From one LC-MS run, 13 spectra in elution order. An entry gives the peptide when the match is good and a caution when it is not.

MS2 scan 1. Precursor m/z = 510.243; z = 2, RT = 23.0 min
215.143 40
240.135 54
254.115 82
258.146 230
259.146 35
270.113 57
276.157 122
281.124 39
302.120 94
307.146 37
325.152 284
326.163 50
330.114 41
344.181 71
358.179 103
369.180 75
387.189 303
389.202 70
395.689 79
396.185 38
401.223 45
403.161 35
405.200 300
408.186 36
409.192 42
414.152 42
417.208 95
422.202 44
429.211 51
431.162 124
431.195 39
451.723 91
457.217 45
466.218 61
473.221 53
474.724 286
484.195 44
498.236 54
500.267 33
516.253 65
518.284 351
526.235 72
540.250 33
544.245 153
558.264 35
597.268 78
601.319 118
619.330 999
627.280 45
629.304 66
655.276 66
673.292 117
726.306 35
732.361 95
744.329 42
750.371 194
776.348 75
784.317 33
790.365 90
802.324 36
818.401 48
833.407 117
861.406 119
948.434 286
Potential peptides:
#1 ADT(-h2o)MTLEEK: 0.85
Modified residues: dehydration on T3
Bonds covered: 7 of 8
Peak labels: y2-H2O (258.146) | b3 (270.113) | y2 (276.157) | internal DT(-h2o)M (330.114) | internal TLE (344.181) | y3-H2O (387.189) | y3 (405.200) | y7^2+ (417.208) | internal DT(-h2o)MT (431.162) | y8^2+ (474.724) | b5-H2O (484.195) | y4-H2O (500.267) | y4 (518.284) | b6-H2O (597.268) | y5-H2O (601.319) | y5 (619.330) | b7-H2O (726.306) | y6-H2O (732.361) | b7 (744.329) | y6 (750.371) | y7 (833.407) | y8 (948.434)

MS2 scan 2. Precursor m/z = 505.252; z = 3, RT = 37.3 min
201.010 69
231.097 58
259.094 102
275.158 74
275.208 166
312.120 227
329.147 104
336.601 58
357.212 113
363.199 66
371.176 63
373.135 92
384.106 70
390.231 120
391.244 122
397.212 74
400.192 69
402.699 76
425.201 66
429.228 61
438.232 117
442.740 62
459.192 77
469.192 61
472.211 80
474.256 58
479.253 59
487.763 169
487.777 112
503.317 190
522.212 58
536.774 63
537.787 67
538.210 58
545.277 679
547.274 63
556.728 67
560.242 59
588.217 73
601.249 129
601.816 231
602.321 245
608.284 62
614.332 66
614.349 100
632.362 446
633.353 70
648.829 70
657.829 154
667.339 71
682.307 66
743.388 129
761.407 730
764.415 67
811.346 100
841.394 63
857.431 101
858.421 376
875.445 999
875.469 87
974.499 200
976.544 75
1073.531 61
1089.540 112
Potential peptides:
#1 (pyro)-EAELDVNEELDKK: 0.75
Peak labels: internal EE-CO (231.097) | internal EE (259.094) | y2 (275.208) | b3 (312.120) | internal DVN (329.147) | internal LDK (357.212) | internal NEE (373.135) | y3 (390.231) | b4 (425.201) | y7-H2O^2+ (429.228) | y7^2+ (438.232) | y8-NH3^2+ (479.253) | y8^2+ (487.763) | y4 (503.317) | b5-H2O (522.212) | y9^2+ (545.277) | y10^2+ (601.816) | y10^2+ M+1 (602.321) | y5-H2O (614.349) | y5 (632.362) | y11-NH3^2+ (657.829) | y6-H2O (743.388) | y6 (761.407) | y7-H2O (857.431) | y7-NH3 (858.421) | y7 (875.445) | y8 (974.499) | y9 (1089.540)

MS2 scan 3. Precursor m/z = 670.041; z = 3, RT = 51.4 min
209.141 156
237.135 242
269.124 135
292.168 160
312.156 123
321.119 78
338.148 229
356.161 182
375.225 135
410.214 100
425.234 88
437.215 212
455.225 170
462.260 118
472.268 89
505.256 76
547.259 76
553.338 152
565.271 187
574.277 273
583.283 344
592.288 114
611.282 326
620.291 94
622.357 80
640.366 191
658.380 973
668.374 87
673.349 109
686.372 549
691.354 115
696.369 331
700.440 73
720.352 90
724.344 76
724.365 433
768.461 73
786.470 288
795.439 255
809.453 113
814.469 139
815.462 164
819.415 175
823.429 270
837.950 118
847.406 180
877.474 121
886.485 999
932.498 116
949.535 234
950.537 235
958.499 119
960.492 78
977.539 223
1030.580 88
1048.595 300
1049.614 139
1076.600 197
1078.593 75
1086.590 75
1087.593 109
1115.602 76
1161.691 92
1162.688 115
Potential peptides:
#1 HVPGGGSVQIVYKPVDLS(fo)K: 0.50
Peak labels: a2 (209.141) | b2 (237.135) | internal PGGG (269.124) | internal PVD (312.156) | y3 (375.225) | b9^2+ (410.214) | internal PGGGSV (455.225) | b6 (505.256) | b7-H2O (574.277) | b7 (592.288) | b8-H2O (673.349) | y6 (686.372) | b8 (691.354) | y15^2+ (809.453) | y7 (814.469) | b9 (819.415) | y16^2+ (837.950) | y17-H2O^2+ (877.474) | y17^2+ (886.485) | b10 (932.498) | y8 (977.539) | y9 (1076.600)

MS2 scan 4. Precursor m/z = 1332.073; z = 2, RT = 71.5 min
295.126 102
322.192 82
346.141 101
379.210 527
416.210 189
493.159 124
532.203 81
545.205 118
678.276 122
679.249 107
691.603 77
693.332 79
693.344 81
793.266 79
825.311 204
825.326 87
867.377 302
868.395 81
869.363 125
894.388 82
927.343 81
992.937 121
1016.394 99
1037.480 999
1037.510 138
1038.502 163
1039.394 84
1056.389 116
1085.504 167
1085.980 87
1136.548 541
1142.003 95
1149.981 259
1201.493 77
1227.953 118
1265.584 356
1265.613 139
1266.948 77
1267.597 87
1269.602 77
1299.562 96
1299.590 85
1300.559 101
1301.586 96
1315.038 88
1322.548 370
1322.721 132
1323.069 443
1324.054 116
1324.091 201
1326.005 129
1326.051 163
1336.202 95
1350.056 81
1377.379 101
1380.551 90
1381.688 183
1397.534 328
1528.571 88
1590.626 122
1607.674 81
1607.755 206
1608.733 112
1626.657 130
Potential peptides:
#1 ESFEGQM(ox)TEDNIEVGIC(pam)NEAGFR selected as M+1: 0.55
#2 ESFEGQ(deam)M(ox)TEDNIEVGIC(pam)NEAGFR: 0.20
#3 ESFEGQM(ox)TEDN(deam)IEVGIC(pam)NEAGFR: 0.10
Peak labels, taking the likeliest candidate: y2 (322.192) | b3-H2O (346.141) | y3 (379.210) | internal M(ox)TED (493.159) | b5-H2O (532.203) | b6 (678.276) | y6 (693.332) | b7 (825.311) | y7 (867.377) | y17^2+ (992.937) | y9 (1037.480) | y10 (1136.548) | y20^2+ (1149.981) | y11 (1265.584) | p-H2O^2+ (1322.548) | p-NH3^2+ (1323.069) | b12-NH3 (1380.551) | b12 (1397.534) | b14-H2O (1607.674) | y14 (1607.755)

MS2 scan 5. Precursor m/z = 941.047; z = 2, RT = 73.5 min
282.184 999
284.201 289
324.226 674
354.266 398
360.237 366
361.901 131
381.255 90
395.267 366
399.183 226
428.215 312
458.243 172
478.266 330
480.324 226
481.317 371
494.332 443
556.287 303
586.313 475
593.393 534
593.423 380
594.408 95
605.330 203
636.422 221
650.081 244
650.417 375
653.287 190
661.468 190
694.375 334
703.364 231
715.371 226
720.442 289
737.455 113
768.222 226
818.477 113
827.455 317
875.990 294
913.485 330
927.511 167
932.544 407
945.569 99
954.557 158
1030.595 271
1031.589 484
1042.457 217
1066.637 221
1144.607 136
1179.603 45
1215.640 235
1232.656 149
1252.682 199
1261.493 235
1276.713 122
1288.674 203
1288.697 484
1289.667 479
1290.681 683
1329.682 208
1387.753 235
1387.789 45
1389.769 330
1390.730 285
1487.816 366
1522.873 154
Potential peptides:
#1 LPLAVVGSNTIIEVN(deam)GKR: 0.98
Modified residues: deamidation on N15
Bonds covered: 9 of 17
Peak labels: b3 (324.226) | y3 (360.237) | b4 (395.267) | y4-NH3 (458.243) | b5 (494.332) | b6 (593.393) | b7 (650.417) | y13^2+ (694.375) | y6 (703.364) | b8 (737.455) | y16-NH3^2+ (827.455) | y17-NH3^2+ (875.990) | p-NH3^2+ (932.544) | y9 (1030.595) | y12 (1288.697) | y13 (1387.753)

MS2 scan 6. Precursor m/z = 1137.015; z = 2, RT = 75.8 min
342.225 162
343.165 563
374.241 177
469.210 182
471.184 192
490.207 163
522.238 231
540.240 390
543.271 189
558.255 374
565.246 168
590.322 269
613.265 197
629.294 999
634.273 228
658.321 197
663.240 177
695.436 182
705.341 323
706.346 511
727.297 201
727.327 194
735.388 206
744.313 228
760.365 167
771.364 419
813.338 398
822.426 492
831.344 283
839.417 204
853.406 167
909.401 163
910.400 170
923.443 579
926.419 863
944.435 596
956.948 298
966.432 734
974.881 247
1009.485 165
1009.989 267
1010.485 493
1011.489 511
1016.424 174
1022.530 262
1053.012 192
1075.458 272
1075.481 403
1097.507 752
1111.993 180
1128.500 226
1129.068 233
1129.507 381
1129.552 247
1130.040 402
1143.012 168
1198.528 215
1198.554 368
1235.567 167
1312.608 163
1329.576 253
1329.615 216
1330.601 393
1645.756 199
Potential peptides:
#1 DLNSQADSLMTSSAFDTS(fo)QVK: 0.65
#2 DLNSQADSLMTSSAFDT(fo)SQVK: 0.25
Positional isomers that this scan does not fully resolve.
Peak labels, taking the likeliest candidate: b3 (343.165) | y3 (374.241) | b5-H2O (540.240) | b5 (558.255) | y5 (590.322) | b6 (629.294) | y6 (705.341) | b7-NH3 (727.297) | b7 (744.313) | b8-H2O (813.338) | b8 (831.344) | y8 (923.443) | b9-H2O (926.419) | b9 (944.435) | y18-H2O^2+ (956.948) | y9 (1010.485) | y9 M+1 (1011.489) | b10 (1075.481) | y10 (1097.507) | p-NH3^2+ (1128.500) | y11 (1198.554) | y12 (1329.615)

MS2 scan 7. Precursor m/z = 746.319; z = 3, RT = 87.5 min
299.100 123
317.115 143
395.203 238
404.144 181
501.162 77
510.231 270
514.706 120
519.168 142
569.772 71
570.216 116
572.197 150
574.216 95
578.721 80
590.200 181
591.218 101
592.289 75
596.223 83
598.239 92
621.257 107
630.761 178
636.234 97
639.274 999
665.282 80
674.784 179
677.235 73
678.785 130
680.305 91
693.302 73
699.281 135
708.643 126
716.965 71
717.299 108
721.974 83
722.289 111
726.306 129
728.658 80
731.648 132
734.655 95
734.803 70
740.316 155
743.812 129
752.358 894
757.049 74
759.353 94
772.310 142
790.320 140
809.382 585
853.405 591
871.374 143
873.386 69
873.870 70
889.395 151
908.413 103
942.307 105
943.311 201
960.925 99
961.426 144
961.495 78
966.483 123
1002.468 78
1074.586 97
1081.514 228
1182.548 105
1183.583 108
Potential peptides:
#1 GGSDSDASLVITDLTLEDYGR and an iron(III) ion in place of three protons (+52.911 Da), position not fixed by the fragments: 0.90
Peak labels: b4-H2O (299.100) | b4 (317.115) | y3 (395.203) | b5 (404.144) | b6-H2O (501.162) | y4 (510.231) | b6 (519.168) | b7-H2O (572.197) | b7 (590.200) | y5-H2O (621.257) | y5 (639.274) | y11^2+ (674.784) | b8 (677.235) | p-H2O^3+ (740.316) | y6 (752.358) | b9-H2O (772.310) | b9 (790.320) | y7 (853.405) | b10-H2O (871.374) | b10 (889.395) | y16-H2O^2+ (908.413) | y17^2+ (960.925) | y17^2+ M+1 (961.426) | y8 (966.483) | b11 (1002.468)

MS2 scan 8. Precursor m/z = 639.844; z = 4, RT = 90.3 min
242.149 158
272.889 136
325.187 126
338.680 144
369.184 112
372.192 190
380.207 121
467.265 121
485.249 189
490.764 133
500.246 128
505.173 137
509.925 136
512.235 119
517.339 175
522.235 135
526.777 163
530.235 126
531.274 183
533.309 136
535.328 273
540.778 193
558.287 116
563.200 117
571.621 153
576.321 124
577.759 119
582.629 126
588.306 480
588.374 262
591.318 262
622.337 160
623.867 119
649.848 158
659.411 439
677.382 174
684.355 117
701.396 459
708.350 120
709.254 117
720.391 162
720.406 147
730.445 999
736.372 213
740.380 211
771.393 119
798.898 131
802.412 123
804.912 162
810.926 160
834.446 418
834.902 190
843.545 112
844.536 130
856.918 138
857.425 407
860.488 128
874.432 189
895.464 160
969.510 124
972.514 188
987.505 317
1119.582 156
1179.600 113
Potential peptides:
#1 TKEQASHLGGAVFSGAGN(deam)IAAATGLVK: 0.60
#2 TKEQASHLGGAVFSGAGNIAAATGLVK selected as M+1: 0.25
Deamidation and a 13C precursor both add about 1 Da.
Peak labels, taking the likeliest candidate: y5 (517.339) | b11^2+ (540.778) | b5 (558.287) | y6 (588.374) | y7 (659.411) | y8 (730.445) | b16^2+ (771.393) | y9 (843.545) | b18^2+ (857.425) | b8 (895.464) | b12 (1179.600)

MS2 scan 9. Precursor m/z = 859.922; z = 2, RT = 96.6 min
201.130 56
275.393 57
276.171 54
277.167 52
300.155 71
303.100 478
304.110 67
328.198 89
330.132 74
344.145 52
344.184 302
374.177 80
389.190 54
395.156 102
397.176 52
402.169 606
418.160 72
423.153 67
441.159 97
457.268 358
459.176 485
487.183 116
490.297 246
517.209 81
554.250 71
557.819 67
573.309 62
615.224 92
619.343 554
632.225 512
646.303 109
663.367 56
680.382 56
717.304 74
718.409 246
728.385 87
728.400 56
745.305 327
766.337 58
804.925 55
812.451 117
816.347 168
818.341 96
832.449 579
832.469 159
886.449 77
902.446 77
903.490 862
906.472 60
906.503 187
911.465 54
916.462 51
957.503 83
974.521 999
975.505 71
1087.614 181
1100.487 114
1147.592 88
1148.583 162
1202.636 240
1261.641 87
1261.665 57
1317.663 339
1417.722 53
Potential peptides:
#1 (+26)-M(ox)EVDDLAANVETLTR: 0.85
Modified residues: an acetaldehyde adduct on the N-terminus and oxidation on M1
Bonds covered: 11 of 14
Peak labels: y2 (276.171) | internal DLA (300.155) | b2 (303.100) | internal VDD (330.132) | internal EVD (344.145) | internal ETL (344.184) | a3 (374.177) | b3 (402.169) | y4 (490.297) | y5 (619.343) | b5 (632.225) | y6 (718.409) | b6 (745.305) | b7 (816.347) | y7 (832.449) | y8-NH3 (886.449) | y8 (903.490) | y9-NH3 (957.503) | y9 (974.521) | y10 (1087.614) | b10 (1100.487) | y11 (1202.636) | y12 (1317.663)

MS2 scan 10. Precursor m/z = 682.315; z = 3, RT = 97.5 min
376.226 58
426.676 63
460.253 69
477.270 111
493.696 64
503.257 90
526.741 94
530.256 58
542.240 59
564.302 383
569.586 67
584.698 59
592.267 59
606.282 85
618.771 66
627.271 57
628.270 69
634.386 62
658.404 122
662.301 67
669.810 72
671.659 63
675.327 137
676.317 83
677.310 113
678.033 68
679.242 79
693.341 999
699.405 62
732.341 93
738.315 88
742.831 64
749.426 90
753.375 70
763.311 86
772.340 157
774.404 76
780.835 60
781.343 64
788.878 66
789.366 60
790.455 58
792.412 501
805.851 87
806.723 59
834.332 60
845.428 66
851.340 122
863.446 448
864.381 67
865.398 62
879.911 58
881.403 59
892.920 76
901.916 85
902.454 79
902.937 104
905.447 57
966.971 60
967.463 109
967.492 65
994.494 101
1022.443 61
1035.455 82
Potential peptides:
#1 ELLELEALSMAVESTGTAK and an iron(III) ion in place of three protons (+52.911 Da), position not fixed by the fragments: 0.90
Peak labels: y4 (376.226) | y5 (477.270) | y6 (564.302) | y7-H2O (675.327) | p-H2O^3+ (676.317) | y7 (693.341) | y15-NH3^2+ (772.340) | y8-H2O (774.404) | y15^2+ (780.835) | y15^2+ M+1 (781.343) | y8 (792.412) | y9-H2O (845.428) | b7 (851.340) | y9 (863.446) | y17-H2O^2+ (892.920) | y17^2+ (901.916) | y10 (994.494)

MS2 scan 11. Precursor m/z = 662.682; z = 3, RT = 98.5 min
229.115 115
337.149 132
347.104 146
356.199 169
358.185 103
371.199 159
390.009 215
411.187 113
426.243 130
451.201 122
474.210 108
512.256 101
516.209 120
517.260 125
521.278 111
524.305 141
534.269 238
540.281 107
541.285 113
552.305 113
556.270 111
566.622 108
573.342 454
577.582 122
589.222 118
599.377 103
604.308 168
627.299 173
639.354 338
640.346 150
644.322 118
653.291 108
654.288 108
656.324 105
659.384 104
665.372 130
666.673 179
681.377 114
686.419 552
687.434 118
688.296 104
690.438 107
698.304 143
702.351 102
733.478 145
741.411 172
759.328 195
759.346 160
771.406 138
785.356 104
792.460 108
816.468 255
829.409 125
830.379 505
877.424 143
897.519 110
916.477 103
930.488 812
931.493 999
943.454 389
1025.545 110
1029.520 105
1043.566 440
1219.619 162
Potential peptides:
#1 ALN(deam)ALC(pam)DGLIDELNQALK: 0.85
Modified residues: deamidation on N3 and propionamide on C6
Bonds covered: 6 of 17
Peak labels: internal C(pam)DG (347.104) | b4 (371.199) | y5 (573.342) | y6 (686.419) | b8 (830.379) | y8 (930.488) | b9 (943.454) | y9-H2O (1025.545) | y9 (1043.566)

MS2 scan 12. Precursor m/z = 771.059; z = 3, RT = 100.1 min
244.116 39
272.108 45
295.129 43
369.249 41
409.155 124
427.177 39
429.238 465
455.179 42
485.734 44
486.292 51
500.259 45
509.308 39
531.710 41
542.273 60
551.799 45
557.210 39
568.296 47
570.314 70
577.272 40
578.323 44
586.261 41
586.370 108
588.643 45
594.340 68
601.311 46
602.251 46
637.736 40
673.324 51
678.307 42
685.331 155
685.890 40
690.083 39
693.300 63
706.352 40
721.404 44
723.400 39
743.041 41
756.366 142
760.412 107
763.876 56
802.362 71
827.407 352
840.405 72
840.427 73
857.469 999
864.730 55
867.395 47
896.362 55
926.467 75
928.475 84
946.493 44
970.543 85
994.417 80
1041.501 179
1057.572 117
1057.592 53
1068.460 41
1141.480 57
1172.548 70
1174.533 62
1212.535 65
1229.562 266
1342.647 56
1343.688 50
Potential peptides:
#1 GMYGIEN(deam)EVFLSLPC(pam)ILNAR: 0.85
Modified residues: deamidation on N7 and propionamide on C15
Bonds covered: 8 of 19
Peak labels: b4 (409.155) | y7^2+ (429.238) | y5 (586.370) | y6 (760.412) | y7-NH3 (840.427) | y7 (857.469) | y8 (970.543) | b9 (994.417) | y9 (1057.592) | b10 (1141.480)

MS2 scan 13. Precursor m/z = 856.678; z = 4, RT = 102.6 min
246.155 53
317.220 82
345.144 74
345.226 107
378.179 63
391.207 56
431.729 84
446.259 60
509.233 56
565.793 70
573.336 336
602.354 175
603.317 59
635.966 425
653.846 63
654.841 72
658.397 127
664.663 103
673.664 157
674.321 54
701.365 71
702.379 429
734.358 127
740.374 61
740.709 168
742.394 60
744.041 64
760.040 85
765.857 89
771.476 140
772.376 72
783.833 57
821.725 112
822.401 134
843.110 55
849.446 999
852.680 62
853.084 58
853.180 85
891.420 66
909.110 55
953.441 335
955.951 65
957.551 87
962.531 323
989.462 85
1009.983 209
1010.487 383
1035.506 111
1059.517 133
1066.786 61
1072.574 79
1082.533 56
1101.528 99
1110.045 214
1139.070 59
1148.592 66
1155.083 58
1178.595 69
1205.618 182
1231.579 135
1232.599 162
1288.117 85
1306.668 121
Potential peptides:
#1 LHDSISEEGFH(ox)YLVFDLVTGGELFEDIVAR: 0.20
#2 LH(ox)DSISEEGFHYLVFDLVTGGELFEDIVAR: 0.15
Positional isomers that this scan does not fully resolve.
Peak labels, taking the likeliest candidate: y2 (246.155) | internal TGGE (345.144) | y3 (345.226) | y10-H2O^2+ (565.793) | y5 (573.336) | y11^2+ (603.317) | b16^3+ (635.966) | y12^2+ (653.846) | b17^3+ (673.664) | y6 (702.379) | b19^3+ (740.374) | b14^2+ (822.401) | y7 (849.446) | b16^2+ (953.441) | y8 (962.531) | b26^3+ (989.462) | b17^2+ (1009.983) | b17^2+ M+1 (1010.487) | b18^2+ (1059.517) | b19^2+ (1110.045) | y10 (1148.592) | y20^2+ (1155.083) | y11 (1205.618) | b22^2+ (1231.579) | b23^2+ (1288.117) | y12 (1306.668)

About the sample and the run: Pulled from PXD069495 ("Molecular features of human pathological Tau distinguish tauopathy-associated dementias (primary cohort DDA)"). Sampled organism(s): Homo sapiens. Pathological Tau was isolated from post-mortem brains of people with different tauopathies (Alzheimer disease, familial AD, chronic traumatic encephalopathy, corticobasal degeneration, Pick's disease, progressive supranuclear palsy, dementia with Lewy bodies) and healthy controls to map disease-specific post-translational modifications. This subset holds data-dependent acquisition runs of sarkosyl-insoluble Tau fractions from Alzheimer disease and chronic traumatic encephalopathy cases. Recorded for this sample: material: cerebral cortex; clinical group: Alzheimer disease; extract: sarkosyl-insoluble fraction. Digestion of the proteins employed trypsin. Mass spectrometer: timsTOF Pro.